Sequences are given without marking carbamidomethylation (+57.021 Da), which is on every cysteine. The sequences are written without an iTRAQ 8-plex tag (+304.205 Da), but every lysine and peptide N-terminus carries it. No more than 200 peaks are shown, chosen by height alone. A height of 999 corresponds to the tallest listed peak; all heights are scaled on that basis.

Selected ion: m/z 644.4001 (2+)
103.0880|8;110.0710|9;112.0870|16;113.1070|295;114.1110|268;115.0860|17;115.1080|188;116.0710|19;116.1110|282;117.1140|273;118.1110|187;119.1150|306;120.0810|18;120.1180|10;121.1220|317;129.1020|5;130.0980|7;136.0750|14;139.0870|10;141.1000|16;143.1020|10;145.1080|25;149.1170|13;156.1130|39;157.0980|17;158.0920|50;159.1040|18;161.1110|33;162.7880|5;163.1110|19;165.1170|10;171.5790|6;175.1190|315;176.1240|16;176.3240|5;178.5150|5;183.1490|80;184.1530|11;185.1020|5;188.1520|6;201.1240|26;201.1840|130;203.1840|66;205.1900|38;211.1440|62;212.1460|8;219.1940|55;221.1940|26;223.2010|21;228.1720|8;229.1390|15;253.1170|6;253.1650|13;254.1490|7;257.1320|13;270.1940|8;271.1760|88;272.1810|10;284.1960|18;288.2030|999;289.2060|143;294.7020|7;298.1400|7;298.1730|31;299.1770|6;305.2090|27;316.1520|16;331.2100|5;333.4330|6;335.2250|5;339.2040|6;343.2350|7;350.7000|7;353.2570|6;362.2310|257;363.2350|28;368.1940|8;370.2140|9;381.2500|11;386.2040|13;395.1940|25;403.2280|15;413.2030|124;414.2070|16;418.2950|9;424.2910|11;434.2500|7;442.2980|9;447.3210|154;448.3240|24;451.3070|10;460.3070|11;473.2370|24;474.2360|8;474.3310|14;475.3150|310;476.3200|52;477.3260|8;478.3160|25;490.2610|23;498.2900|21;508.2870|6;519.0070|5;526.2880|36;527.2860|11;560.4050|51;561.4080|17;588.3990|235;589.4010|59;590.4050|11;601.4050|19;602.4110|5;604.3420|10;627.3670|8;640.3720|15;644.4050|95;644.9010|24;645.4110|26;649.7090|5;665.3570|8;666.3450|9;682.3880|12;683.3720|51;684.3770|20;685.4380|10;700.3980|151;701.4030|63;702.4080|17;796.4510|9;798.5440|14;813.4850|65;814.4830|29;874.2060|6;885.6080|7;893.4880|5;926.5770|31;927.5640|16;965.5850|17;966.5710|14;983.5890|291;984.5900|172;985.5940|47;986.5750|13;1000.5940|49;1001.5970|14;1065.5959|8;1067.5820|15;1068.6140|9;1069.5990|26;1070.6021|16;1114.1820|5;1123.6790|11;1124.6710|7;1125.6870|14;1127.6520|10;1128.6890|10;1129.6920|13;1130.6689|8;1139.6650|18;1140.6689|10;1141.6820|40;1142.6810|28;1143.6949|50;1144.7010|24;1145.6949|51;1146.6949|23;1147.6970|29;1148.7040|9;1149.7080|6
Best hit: GLLPISDIR
Posterior probability: 0.99
Not ruled out: none
PTMs: only the fixed ones
Chemical formula: C51[13C]7H102N15[15N]O16
Calculated mass: 1286.7865 Da
Bonds covered: 7 of 8
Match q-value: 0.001
Organism: Phaeodactylum tricornutum
Order not fixed by the main ion series: P4-I5
Ions assigned:
175.1190 → y1 +R
288.2030 → y2 +I
403.2280 → y3 +D
490.2610 → y4 +S
700.3980 → y6 +PI
350.7000 → y6(2+)
813.4850 → y7 +L
926.5770 → y8 +L
362.2310 → b1 +G
475.3150 → b2 +L
588.3990 → b3 +L
798.5440 → b5 +PI
1000.5940 → b7 +SD
158.0920 → y1-17
270.1940 → y2-18
271.1760 → y2-17
386.2040 → y3-17
473.2370 → y4-17
682.3880 → y6-18
683.3720 → y6-17
796.4510 → y7-17
447.3210 → a2
560.4050 → a3
183.1490 → internal-LP-28
201.1240 → internal-IS
211.1440 → internal-LP
298.1400 → internal-ISD-18
298.1730 → internal-PIS
316.1520 → internal-ISD
413.2030 → internal-PISD
526.2880 → internal-PISDI
112.0870 → imm. R-17
113.1070 → reporter
114.1110 → reporter
115.1080 → reporter
116.1110 → reporter
117.1140 → reporter
118.1110 → reporter
119.1150 → reporter
120.1180 → reporter
121.1220 → reporter
176.1240 → y1 M+1
184.1530 → internal-LP-28 M+1
212.1460 → internal-LP M+1
272.1810 → y2-17 M+1
289.2060 → y2 M+1
299.1770 → internal-PIS M+1
363.2350 → b1 M+1
414.2070 → internal-PISD M+1
448.3240 → a2 M+1
474.2360 → y4-17 M+1
476.3200 → b2 M+1
477.3260 → b2 M+2
561.4080 → a3 M+1
589.4010 → b3 M+1
590.4050 → b3 M+2
684.3770 → y6-17 M+1
701.4030 → y6 M+1
702.4080 → y6 M+2
814.4830 → y7 M+1
1001.5970 → b7 M+1

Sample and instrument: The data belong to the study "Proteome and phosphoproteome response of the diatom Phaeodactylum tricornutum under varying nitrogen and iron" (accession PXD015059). Sampled organism(s): Phaeodactylum tricornutum. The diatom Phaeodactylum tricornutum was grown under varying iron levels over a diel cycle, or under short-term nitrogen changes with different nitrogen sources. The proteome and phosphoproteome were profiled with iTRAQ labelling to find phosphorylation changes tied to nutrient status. The sample: material: cells. The sample was digested using trypsin. The instrument used was LTQ Orbitrap Velos.